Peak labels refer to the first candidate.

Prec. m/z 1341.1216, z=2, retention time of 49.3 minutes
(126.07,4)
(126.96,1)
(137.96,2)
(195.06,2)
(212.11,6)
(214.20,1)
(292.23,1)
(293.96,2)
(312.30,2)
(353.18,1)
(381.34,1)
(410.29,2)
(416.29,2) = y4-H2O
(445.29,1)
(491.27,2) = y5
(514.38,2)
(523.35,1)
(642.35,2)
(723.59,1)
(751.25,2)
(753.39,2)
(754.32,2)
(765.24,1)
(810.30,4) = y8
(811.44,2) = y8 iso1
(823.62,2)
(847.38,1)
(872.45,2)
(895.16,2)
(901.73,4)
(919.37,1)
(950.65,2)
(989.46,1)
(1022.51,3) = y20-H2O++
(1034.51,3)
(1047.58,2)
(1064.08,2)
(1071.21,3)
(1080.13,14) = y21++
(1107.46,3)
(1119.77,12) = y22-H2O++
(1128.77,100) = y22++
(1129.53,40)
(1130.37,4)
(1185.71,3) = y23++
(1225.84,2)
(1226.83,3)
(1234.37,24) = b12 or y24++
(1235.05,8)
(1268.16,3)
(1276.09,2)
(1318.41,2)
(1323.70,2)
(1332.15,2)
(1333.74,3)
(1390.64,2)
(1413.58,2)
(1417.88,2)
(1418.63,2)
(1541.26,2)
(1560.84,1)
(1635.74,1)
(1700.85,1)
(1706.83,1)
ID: TLPNPPPEEASTGTQSTYSTMGTASR 0.90
Modifications: none; Monoisotopic mass: 2680.2286 Da; Error: +0.0 ppm; Intensity explained: 52%; Bonds covered: 5 of 25; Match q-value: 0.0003; Organism: Mus musculus

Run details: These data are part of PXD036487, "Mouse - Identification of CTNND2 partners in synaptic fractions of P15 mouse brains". The sample is from Mus musculus. The sample: strain: Swiss; material: brain synaptic membrane fraction; time: postnatal day 15. Digestion: trypsin. Peptides were fragmented with HCD and the spectra were recorded on Orbitrap Fusion. Fragment tolerance: 0.5 m/z.